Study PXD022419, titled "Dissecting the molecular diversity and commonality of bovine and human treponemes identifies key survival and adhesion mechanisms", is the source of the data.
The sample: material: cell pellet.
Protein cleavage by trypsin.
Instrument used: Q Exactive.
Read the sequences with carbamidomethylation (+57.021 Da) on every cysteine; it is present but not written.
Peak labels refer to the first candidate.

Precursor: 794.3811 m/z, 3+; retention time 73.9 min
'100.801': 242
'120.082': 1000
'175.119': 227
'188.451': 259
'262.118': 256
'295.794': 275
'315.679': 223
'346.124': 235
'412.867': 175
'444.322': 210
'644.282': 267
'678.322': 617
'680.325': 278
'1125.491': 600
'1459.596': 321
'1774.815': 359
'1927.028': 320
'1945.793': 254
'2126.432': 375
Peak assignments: 120.082 [imm F]; 175.119 [y1]; 262.118 [b2]; 678.322 [y5]; 1125.491 [y9]
Sequences that fit:
1. FNAYNFSSVLIDGQFPNYER - 0.60
2. something unlisted - 0.40